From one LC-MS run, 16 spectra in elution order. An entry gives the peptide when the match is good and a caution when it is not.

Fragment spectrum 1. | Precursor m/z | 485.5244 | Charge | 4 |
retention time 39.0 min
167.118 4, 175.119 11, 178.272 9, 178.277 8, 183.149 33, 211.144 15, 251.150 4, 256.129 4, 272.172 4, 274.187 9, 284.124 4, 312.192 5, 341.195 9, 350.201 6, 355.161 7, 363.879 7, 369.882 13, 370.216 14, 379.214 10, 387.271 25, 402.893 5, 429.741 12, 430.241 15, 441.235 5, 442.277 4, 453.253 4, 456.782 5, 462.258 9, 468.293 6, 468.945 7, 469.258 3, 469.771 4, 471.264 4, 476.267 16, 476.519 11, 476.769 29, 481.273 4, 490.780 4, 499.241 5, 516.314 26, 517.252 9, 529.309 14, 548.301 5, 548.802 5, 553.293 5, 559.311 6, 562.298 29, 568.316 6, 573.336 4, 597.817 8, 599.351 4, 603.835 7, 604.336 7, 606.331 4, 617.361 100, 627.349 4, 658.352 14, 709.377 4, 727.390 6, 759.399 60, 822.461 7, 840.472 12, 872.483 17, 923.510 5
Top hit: EHIHPIIT[Dehydrated]EAAKTELVR, probability 55%; or EHIHPIITE[Dehydrated]AAKTELVR, probability 30%
Too few site-determining ions to place the modification firmly.
Interpreted peaks (best match):
mz,ion
617.361,y5+
562.298,b10++
516.314,y4+
387.271,y3+
840.472,b7+
175.119,y1+
274.187,y2+
517.252,b4+
462.258,b8++
597.817,b11++
355.161,internal T[Dehydrated]EAA
822.461,b7-H2O+
727.390,b6+
923.510,b8+
553.293,b10-H2O++
499.241,b4-H2O+
284.124,internal T[Dehydrated]EA
599.351,y5-H2O+
481.273,precursor-NH3++++
709.377,b6-H2O+
453.253,b8-H2O++

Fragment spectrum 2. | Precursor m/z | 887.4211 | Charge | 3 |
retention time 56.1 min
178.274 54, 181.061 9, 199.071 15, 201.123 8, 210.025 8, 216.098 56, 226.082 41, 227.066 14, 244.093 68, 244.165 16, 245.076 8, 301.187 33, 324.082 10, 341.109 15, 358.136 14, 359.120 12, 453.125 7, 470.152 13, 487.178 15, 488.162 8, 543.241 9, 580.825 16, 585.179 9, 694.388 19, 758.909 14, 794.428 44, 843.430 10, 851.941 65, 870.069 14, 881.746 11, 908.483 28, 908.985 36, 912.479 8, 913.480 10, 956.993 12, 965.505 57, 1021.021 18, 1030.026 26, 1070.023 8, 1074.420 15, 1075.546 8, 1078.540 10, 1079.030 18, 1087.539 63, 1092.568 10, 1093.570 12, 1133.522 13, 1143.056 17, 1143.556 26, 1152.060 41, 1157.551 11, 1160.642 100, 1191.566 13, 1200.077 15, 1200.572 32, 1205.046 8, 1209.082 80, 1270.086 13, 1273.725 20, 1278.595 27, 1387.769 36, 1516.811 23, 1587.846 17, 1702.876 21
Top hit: NENEDENLDAENIE[Dehydrated]QHLLEKGPK, probability 45%; or NENEDENLDAENIEQHLLE[Dehydrated]KGPK, probability 40%
Too few site-determining ions to place the modification firmly.
Interpreted peaks (best match):
mz,ion
1160.642,y10+
1209.082,y21++
244.093,b2+
851.941,y15++
1087.539,y19++
965.505,y17++
216.098,a2+
794.428,y14++
226.082,b2-H2O+
1152.060,y20++
908.985,y16++ isotope
1387.769,y12+
301.187,y3+
1200.572,y21-NH3++
908.483,y16++
1143.556,y20-NH3++
1030.026,y18++
1516.811,y13+
1702.876,y15+
1273.725,y11+
694.388,y12++
1079.030,y19-NH3++
1021.021,y18-H2O++
1587.846,y14+
1143.056,y20-H2O++
244.165,y2+
580.825,y10++
487.178,b4+
341.109,b3-NH3+
1200.077,y21-H2O++
758.909,y13++
227.066,b2-NH3+
358.136,b3+
470.152,b4-NH3+
956.993,y17-NH3++
359.120,internal NED
881.746,precursor-NH3+++
843.430,y15-NH3++
1078.540,y19-H2O++
585.179,b5-NH3+
488.162,internal ENED
245.076,internal ED

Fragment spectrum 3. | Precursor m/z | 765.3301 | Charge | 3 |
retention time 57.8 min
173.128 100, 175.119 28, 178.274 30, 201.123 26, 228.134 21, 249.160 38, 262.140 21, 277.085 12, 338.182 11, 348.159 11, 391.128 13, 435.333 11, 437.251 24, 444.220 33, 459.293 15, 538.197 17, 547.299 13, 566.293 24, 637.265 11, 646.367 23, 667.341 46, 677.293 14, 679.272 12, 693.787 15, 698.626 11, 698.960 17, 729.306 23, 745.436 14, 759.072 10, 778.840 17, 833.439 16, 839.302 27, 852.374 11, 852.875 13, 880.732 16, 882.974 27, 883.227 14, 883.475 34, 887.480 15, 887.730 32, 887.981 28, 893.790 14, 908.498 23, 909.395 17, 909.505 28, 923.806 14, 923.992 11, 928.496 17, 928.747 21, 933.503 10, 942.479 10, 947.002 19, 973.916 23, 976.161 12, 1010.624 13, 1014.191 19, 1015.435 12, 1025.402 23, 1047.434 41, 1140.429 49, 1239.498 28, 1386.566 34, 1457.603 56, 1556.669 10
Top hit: TVM[Oxidation]ENFVAFVDK[Carboxymethyl]C[Carbamidomethyl]C[Carbamidomethyl]AADDK, probability 75%
Interpreted peaks:
mz,ion
173.128,a2+
1457.603,y12+
1140.429,y9+
1047.434,y17++
1386.566,y11+
1239.498,y10+
839.302,y7+
201.123,b2+
973.916,y16++
729.306,y12++
1025.402,y8+
262.140,y2+
778.840,y13++
698.960,y17+++ isotope
538.197,internal M[Oxidation]ENF
909.395,y15++
693.787,y11++
852.875,y14++ isotope
391.128,internal M[Oxidation]EN
1015.435,y17-CH4SO++
679.272,y6+
348.159,b3+
852.374,y14++
698.626,y17+++
1556.669,y13+

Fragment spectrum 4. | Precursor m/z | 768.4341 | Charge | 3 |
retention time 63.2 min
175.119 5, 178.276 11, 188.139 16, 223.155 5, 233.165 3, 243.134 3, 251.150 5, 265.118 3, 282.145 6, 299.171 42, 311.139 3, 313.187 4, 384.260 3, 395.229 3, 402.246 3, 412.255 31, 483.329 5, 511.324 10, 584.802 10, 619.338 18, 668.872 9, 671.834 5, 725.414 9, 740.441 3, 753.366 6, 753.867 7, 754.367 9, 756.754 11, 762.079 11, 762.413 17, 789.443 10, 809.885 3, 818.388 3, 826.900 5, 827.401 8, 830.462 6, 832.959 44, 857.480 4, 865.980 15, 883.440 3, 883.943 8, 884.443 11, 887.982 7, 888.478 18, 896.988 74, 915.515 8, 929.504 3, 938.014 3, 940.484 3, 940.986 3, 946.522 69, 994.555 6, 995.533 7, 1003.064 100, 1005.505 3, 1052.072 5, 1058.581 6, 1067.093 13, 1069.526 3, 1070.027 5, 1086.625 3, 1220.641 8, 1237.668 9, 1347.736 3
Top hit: K[Acetyl]QLVQSQIVPIFGYSELRR, probability 90%
Modified residues: acetylation on K1; Monoisotopic mass: 2302.2798 Da; Bond coverage: 11 of 18; Order not shown by the fragments: P10-S15, E16-R18
Interpreted peaks:
mz,ion
1003.064,y17++
896.988,y15++
946.522,y16++
832.959,y14++
299.171,b2+
412.255,b3+
888.478,y15-NH3++
619.338,y10++
865.980,b15++
1067.093,y18++
789.443,y13++
511.324,b4+
668.872,y11++
725.414,y12++
1237.668,y10+
1220.641,y10-NH3+
887.982,y15-H2O++
994.555,y17-NH3++
1058.581,y18-NH3++
282.145,b2-NH3+
483.329,a4+
175.119,y1+
243.134,internal EL
395.229,b3-NH3+
384.260,a3+
938.014,y16-NH3++

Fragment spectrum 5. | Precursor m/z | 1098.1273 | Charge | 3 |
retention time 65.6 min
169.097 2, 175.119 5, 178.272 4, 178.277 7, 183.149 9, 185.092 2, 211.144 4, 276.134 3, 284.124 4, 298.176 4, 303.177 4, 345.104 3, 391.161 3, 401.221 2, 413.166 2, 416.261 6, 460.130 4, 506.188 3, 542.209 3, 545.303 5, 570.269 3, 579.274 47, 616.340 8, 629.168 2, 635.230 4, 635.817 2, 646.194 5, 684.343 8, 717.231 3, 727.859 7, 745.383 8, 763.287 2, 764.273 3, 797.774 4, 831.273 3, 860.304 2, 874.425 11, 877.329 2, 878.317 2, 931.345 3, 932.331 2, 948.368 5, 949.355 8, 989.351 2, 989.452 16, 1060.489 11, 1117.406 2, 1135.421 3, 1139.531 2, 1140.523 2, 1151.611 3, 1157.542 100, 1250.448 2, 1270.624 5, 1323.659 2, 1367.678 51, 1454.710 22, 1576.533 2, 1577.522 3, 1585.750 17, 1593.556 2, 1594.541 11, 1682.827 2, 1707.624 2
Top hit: FQDDEQN[Deamidated]AGEDDNDIMSPLPADEEAELQR, probability 55%; or FQDDEQ[Deamidated]NAGEDDNDIMSPLPADEEAELQR, probability 40%
Too few site-determining ions to place the modification firmly.
Interpreted peaks (best match):
mz,ion
1157.542,y10+
1367.678,y12+
579.274,y10++
1454.710,y13+
1585.750,y14+
989.452,y8+
1060.489,y9+
874.425,y7+
1594.541,b14+
183.149,internal PL-CO
684.343,y12++
616.340,y5+
949.355,b8+
745.383,y6+
727.859,y13++
416.261,y3+
545.303,y4+
1270.624,y11+
175.119,y1+
303.177,y2+
635.230,b5+
298.176,internal SPL
284.124,internal PAD
211.144,internal PL
460.130,internal DDND
276.134,b2+
570.269,y10-H2O++
931.345,b8-H2O+
506.188,b4+
542.209,internal PADEE
1577.522,b14-NH3+
345.104,internal DDN
391.161,b3+
1135.421,b10+
185.092,internal SP
635.817,y11++
763.287,b6+
1707.624,b15+
878.317,b7+
1140.523,y10-NH3+
169.097,internal PA
860.304,b7-H2O+
932.331,b8-NH3+
413.166,internal PADE
1576.533,b14-H2O+
1250.448,b11+
1117.406,b10-H2O+
1139.531,y10-H2O+
989.351,b9-NH3+

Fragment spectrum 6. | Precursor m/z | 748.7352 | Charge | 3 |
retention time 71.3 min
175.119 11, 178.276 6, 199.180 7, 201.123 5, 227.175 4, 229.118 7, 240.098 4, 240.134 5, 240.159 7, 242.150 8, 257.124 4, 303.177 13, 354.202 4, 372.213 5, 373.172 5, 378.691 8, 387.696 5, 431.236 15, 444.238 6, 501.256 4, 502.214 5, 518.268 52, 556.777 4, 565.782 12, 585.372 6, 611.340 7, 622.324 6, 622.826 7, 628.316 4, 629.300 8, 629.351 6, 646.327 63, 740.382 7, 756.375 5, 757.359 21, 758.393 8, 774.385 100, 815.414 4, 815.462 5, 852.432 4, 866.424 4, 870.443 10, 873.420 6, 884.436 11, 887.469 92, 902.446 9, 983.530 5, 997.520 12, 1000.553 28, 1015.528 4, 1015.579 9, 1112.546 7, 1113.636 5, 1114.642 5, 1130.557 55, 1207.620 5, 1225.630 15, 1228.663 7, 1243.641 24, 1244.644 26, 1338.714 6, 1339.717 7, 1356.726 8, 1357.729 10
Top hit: no confident match

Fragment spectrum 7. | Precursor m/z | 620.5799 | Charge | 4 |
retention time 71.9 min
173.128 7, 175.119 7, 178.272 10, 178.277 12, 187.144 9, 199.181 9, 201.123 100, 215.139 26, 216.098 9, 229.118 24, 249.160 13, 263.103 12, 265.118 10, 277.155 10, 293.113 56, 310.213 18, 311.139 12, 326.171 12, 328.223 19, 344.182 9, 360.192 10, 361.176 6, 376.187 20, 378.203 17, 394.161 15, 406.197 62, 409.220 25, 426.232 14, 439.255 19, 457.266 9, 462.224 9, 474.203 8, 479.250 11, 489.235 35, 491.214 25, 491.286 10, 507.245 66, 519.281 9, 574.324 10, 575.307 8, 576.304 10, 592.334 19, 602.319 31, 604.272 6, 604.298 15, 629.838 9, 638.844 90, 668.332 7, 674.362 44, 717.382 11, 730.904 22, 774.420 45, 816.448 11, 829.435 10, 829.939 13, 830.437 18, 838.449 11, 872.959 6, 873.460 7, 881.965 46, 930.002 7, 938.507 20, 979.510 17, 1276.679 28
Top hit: DIFDILSQSLAPSIYGHD[Dehydrated]HIKK, probability 80%
Interpreted peaks:
mz,ion
201.123,a2+
638.844,y11++
881.965,y16++
774.420,y14++
674.362,y12++
1276.679,y11+
491.214,b4+
229.118,b2+
730.904,y13++
376.187,b3+
938.507,y17++
830.437,y15-NH3++ isotope
979.510,y8+
604.298,b5+
426.232,y11+++
829.939,y15-NH3++
249.160,internal IY-CO
263.103,internal FD
838.449,y15++
717.382,b6+
816.448,y7+
576.304,a5+
277.155,internal IY
216.098,internal SQ
629.838,y11-H2O++
873.460,y16-NH3++
930.002,y17-NH3++
872.959,y16-H2O++

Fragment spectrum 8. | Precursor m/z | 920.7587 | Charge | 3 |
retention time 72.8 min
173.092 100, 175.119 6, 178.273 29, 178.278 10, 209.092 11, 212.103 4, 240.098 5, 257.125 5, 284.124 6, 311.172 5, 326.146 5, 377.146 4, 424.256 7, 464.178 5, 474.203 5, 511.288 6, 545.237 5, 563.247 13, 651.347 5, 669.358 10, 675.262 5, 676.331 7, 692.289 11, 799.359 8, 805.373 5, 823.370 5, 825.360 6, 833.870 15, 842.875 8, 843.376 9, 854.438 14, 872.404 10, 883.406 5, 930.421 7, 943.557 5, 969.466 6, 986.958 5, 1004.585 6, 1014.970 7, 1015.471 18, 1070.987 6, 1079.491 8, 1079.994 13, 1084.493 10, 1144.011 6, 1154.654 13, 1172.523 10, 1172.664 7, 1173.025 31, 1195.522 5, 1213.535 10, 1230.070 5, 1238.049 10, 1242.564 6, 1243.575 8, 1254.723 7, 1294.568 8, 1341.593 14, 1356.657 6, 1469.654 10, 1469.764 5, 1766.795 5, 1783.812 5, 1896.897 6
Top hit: LPNVSSAGQDDEQQQSVISFDNVEPG, probability 90%
Modified residues: none; Monoisotopic mass: 2759.2522 Da; Bond coverage: 12 of 25; Specificity: one end was not made by the enzyme; Order not shown by the fragments: L1-V4, S6-A7, G8-Q9, Q15-V17, S19-E24, P25-G26
Interpreted peaks:
mz,ion
173.092,y2+
1341.593,b13+
854.438,b9+
1213.535,b12+
669.358,b7+
1084.493,b11+
1469.654,b14+
424.256,b4+
969.466,b10+
284.124,y3-H2O+
1896.897,b18+
511.288,b5+
257.125,internal AGQ
464.178,internal SFDN
651.347,b7-H2O+
1783.812,b17+
1195.522,b12-H2O+
311.172,internal PNV
1766.795,b17-NH3+
377.146,internal FDN

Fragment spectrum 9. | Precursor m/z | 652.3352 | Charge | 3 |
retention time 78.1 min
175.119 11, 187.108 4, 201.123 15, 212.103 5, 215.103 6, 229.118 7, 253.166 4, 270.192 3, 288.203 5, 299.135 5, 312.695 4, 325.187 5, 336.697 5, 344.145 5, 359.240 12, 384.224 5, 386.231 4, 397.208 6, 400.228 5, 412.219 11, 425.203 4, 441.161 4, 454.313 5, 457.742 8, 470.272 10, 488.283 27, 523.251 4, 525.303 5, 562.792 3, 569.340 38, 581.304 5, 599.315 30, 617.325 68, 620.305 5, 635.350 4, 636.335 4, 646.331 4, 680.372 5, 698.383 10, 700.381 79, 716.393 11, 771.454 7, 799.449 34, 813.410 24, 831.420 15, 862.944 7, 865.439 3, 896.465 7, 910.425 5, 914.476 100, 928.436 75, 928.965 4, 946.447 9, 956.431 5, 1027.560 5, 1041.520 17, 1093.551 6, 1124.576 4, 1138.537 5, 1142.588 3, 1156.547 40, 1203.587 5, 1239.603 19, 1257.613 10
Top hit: LRLADMVDID[Dehydrated]DVEEALR, probability 80%; or LRLADMVDIDD[Dehydrated]VEEALR, probability 10%
Too few site-determining ions to place the modification firmly.
Interpreted peaks (best match):
mz,ion
914.476,b8+
700.381,b6+
928.436,y8+
617.325,y5+
1156.547,y10+
569.340,b5+
799.449,b7+
599.315,y5-H2O+
488.283,y4+
813.410,y7-H2O+
1239.603,b11+
1041.520,y9+
201.123,internal DI-CO
831.420,y7+
359.240,y3+
716.393,y6+
175.119,y1+
470.272,y4-H2O+
698.383,y6-H2O+
457.742,b8++
771.454,a7+
896.465,b8-H2O+
229.118,internal DI
215.103,internal VD
910.425,y8-H2O+
1027.560,b9+
454.313,b4+
620.305,b11++
344.145,internal DVE
288.203,y2+
1138.537,y10-H2O+
400.228,b7++
441.161,internal DID[Dehydrated]D
425.203,internal VDID[Dehydrated]
1124.576,b10+
187.108,internal VD-CO
646.331,precursor-H2O+++
253.166,b2-NH3+
270.192,b2+
562.792,b10++

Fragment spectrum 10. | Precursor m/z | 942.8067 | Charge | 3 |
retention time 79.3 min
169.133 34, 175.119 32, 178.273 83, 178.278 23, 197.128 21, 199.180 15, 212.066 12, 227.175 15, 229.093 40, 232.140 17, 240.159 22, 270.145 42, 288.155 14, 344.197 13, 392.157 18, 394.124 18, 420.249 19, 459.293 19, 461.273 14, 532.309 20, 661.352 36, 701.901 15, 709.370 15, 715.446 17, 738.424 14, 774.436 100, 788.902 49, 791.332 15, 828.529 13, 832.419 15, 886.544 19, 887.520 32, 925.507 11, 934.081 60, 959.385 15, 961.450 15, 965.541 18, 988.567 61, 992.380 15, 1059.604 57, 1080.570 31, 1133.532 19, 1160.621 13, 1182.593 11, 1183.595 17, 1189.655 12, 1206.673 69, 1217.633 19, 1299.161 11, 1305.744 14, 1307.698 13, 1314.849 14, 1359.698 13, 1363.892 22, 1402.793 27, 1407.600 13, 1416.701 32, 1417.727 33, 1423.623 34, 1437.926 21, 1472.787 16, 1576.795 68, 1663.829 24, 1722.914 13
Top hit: NNYDGNLNAKN[Deamidated]GFPVFATIIEANSIK selected as M+1, probability 90%
Modified residues: deamidation on N11; Monoisotopic mass: 2824.4032 Da; Bond coverage: 14 of 25; Order not shown by the fragments: D4-L7, N8-A9, K10-F13, N23-K26
Interpreted peaks:
mz,ion
774.436,y7+
1206.673,y11+
988.567,y9+
1059.604,y10+
229.093,b2+
661.352,y6+
1423.623,b13+
887.520,y8+
1402.793,y13+
532.309,y5+
1217.633,y23++
392.157,b3+
701.901,y13++
791.332,b7+
959.385,b9-NH3+
1305.744,y12+
461.273,y4+
344.197,internal FPV
212.066,b2-NH3+
1189.655,y11-NH3+
925.507,y17++
1299.161,y24++

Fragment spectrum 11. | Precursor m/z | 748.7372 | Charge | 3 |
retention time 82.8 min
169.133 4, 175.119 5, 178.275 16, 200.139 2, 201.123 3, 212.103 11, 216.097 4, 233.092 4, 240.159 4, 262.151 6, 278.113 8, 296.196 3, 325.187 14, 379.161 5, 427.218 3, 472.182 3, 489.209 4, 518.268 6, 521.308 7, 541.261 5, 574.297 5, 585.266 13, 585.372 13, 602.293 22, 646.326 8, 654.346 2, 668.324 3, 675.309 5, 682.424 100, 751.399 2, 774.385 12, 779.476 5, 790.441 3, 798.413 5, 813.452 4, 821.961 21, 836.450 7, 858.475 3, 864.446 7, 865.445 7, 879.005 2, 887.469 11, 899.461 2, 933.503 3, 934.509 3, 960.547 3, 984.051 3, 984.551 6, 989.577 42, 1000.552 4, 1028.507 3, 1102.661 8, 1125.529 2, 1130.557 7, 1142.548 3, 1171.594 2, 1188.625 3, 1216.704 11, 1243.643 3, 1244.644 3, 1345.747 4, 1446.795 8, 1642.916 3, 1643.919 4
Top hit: YNPNLPVTENID[Dehydrated]LPPPLLSR, probability 90%
Modified residues: dehydration on D12; Monoisotopic mass: 2243.1950 Da; Bond coverage: 13 of 19; Order not shown by the fragments: Y1-N2, P3-N4, P6-V7, D12-L13, P16-L18
Interpreted peaks:
mz,ion
682.424,y6+
989.577,y9+
602.293,b5+
821.961,y15++
325.187,internal PNL
585.266,b5-NH3+
585.372,y5+
1216.704,y11+
212.103,internal NP
1446.795,y13+
1102.661,y10+
278.113,b2+
521.308,internal PNLPV
262.151,y2+
798.413,b7+
175.119,y1+
541.261,internal PVTEN
574.297,a5+
779.476,y7+
1345.747,y12+
489.209,b4+
813.452,y15-NH3++
1643.919,y15+ isotope
1642.916,y15+
201.123,internal VT
1028.507,b9+
1142.548,b10+
472.182,b4-NH3+
427.218,internal PVTE
984.051,y18++
899.461,b8+
654.346,internal PVTENI
1125.529,b10-NH3+

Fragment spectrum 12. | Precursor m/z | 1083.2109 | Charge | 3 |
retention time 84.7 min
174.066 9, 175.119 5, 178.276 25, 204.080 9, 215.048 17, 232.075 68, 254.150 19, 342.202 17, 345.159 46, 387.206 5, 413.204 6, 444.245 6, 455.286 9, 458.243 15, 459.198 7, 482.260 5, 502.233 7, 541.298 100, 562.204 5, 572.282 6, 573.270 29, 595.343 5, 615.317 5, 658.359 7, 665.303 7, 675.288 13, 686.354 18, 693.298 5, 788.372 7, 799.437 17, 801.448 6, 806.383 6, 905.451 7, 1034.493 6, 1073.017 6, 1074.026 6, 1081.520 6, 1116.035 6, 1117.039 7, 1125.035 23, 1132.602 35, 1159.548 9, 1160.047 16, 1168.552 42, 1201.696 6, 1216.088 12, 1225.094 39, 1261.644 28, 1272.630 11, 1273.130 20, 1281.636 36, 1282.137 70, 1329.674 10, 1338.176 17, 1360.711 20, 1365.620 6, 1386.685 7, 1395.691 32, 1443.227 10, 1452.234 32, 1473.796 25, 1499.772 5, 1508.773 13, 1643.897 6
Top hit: unassigned

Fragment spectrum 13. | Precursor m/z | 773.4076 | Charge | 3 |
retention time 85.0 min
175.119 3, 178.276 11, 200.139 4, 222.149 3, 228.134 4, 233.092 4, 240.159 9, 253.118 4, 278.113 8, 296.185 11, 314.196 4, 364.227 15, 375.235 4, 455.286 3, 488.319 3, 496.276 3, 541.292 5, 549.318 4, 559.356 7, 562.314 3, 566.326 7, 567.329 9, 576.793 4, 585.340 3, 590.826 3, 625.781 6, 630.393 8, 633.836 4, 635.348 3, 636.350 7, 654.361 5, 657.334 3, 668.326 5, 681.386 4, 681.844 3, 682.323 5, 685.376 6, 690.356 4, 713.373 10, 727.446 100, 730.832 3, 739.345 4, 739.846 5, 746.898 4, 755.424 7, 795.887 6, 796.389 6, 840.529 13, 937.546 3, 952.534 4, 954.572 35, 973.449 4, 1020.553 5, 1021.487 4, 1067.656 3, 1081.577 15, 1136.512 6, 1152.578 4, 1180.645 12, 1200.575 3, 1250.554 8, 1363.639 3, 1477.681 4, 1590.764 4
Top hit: YNPRLS[Phospho]PLDNINLPAALLSR selected as M+1, probability 99%
Modified residues: phosphorylation on S6; Monoisotopic mass: 2316.1991 Da; Bond coverage: 12 of 19; Order not shown by the fragments: Y1-N2, P3-L8, L18-S19
Interpreted peaks:
mz,ion
727.446,y7+
954.572,y9+
364.227,y7++
840.529,y8+
713.373,b6-H3PO4+
278.113,b2+
1250.554,b10+
630.393,y6+
559.356,y5+
1136.512,b9+
796.389,b13++ isotope
795.887,b13++
625.781,b10++
682.323,b11++
739.846,b12++ isotope
1020.553,y18++
228.134,internal NI
739.345,b12++
200.139,internal NI-CO
690.356,b12-H3PO4++
1021.487,b8+
1590.764,b13+
375.235,y3+
746.898,b13-H3PO4++
1477.681,b12+
1152.578,b10-H3PO4+
576.793,b10-H3PO4++
175.119,y1+
730.832,b12-NH3++
1067.656,y10+
488.319,y4+
937.546,y9-NH3+
1363.639,b11+

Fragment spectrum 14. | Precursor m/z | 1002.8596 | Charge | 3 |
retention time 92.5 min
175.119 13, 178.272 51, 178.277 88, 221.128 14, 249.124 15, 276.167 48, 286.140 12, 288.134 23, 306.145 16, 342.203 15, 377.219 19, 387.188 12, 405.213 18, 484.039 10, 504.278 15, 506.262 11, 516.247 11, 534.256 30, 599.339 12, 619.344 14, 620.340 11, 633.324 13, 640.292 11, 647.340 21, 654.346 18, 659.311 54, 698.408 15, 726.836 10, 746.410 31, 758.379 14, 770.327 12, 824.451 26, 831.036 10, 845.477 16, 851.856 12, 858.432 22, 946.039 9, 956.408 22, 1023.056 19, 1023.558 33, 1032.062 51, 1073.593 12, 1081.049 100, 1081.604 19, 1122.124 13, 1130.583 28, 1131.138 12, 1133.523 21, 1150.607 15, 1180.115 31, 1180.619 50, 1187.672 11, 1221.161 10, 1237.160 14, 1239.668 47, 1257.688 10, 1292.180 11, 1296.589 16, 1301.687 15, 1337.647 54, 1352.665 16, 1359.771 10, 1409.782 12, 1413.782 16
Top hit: FTGVEIVVPDVTQLGLPGVKPSS[Phospho]TLDTR selected as M+1, probability 40%; or FTGVEIVVPDVTQLGLPGVKPS[Phospho]STLDTR selected as M+1, probability 40%; or FTGVEIVVPDVTQLGLPGVKPSST[Phospho]LDTR selected as M+1, probability 15%
Too few site-determining ions to place the modification firmly.
Interpreted peaks (best match):
mz,ion
1081.049,y20++
1337.647,y12+
1032.062,y20-H3PO4++
1180.619,y22++ isotope
276.167,y2+
1239.668,b12-H2O+
1180.115,y22++
746.410,b7+
534.256,b5+
1130.583,y21++
288.134,b3-H2O+
956.408,y8+
858.432,y8-H3PO4+
647.340,b6+
1081.604,y21-H3PO4++
377.219,a4+
405.213,b4+
654.346,internal PDVTQL
845.477,b8+
306.145,b3+
249.124,b2+
342.203,internal VEI
504.278,y4+
221.128,a2+
619.344,a6+
175.119,y1+
387.188,internal TGVE
1409.782,y14-H3PO4+
1131.138,y22-H3PO4++
286.140,internal GVE
1292.180,y24-H2O++
516.247,b5-H2O+
506.262,a5+
620.340,y12-H3PO4++
1187.672,y23-H3PO4++

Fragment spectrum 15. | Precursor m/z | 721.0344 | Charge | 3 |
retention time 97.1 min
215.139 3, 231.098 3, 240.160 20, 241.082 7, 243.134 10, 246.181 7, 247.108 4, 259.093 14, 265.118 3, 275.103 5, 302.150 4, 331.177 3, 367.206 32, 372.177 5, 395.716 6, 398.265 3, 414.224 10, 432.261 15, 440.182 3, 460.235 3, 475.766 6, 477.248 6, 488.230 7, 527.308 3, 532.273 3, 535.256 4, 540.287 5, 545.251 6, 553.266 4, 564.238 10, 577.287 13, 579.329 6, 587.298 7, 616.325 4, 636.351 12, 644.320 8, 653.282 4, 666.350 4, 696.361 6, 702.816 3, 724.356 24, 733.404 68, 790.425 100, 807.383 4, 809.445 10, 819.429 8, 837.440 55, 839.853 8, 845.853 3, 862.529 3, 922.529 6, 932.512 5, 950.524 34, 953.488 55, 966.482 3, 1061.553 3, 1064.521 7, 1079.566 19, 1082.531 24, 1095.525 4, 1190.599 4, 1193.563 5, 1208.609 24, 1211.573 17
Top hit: LFDVLRGS[Phospho]IEIYELEKR selected as M+1, probability 60%
Interpreted peaks:
mz,ion
837.440,y6+
950.524,y7+
1079.566,y8+
819.429,y6-H2O+
1064.521,b9-NH3+
475.766,y7++
540.287,y8++
1193.563,b10-NH3+
932.512,y7-H2O+
372.177,internal ELE
1061.553,y8-H2O+

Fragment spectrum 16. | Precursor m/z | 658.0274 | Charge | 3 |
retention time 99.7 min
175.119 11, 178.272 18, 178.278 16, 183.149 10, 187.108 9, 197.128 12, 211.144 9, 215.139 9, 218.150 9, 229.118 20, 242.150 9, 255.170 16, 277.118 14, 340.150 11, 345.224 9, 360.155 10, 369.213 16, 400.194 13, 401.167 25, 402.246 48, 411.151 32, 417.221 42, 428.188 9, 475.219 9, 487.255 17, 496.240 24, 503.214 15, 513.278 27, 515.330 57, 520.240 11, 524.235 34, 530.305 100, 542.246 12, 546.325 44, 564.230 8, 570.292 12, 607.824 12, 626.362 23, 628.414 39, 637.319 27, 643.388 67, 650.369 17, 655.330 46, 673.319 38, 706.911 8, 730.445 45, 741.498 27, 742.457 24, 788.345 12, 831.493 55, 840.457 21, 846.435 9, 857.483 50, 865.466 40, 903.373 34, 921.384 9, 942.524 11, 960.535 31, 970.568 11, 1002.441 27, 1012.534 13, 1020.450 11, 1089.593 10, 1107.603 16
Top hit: EPSDIIPLFETAITQVAK, probability 90%
Modified residues: none; Monoisotopic mass: 1971.0565 Da; Bond coverage: 8 of 17; Specificity: one end was not made by the enzyme; Order not shown by the fragments: E1-I5, P7-L8, A12-I13, T14-V16, A17-K18
Interpreted peaks:
mz,ion
831.493,y8+
655.330,b6+
730.445,y7+
546.325,y5+
865.466,b8+
524.235,b5-H2O+
411.151,b4-H2O+
960.535,y9+
637.319,b6-H2O+
650.369,y12-H2O++
487.255,internal PLFE
1107.603,y10+
1012.534,b9+
542.246,b5+
942.524,y9-H2O+
1089.593,y10-H2O+
218.150,y2+
706.911,y13-H2O++

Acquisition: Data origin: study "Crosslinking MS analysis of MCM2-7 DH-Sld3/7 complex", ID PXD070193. This one is from Saccharomyces cerevisiae. Conditions of this sample: run type: fraction series; material: purified MCM2-7 double hexamer-Sld3/Sld7 protein complex; treatment: BS3 crosslinking; dose: 5 mM BS3; extract: tryptic peptides, size exclusion enriched crosslinked peptides; fraction: SEC fraction 8. Proteins were cut into peptides with trypsin. Analysis was carried out on Orbitrap Fusion Lumos.